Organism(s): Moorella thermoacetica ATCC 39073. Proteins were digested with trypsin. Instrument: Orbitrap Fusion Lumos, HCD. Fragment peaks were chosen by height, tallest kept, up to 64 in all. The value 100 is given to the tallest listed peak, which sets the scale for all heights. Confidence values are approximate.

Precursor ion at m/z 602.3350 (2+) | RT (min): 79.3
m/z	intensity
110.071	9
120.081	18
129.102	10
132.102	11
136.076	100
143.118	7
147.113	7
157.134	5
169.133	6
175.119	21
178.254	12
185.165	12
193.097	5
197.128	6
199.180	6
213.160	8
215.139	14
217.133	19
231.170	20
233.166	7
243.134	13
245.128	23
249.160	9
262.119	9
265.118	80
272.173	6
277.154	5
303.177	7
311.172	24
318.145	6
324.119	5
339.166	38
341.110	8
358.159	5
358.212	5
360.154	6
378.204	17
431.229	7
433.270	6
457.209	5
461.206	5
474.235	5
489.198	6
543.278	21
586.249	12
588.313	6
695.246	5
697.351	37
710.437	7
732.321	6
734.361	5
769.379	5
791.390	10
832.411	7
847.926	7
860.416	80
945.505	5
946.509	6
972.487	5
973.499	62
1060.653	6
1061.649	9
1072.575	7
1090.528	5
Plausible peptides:
- KLDADPGYLVI - very high
Precursor error: +0.6 ppm | Share of listed intensity explained: 40% | Backbone bonds with an ion: 5 of 10 | Precursor neutral mass: 1202.655 Da | Specificity: one end was not made by the enzyme | Residues the ladder does not order: K1-D5, P6-G7
Assigned peaks: 132.10 (y1); 136.08 (imm Y); 213.16 (y2-H2O); 231.17 (y2); 318.15 (int. PGY); 431.23 (int. PGYL); 543.28 (b5); 697.35 (b7); 860.42 (b8); 945.51 (a9); 946.51 (a9 isotope); 973.50 (b9); 1072.58 (b10)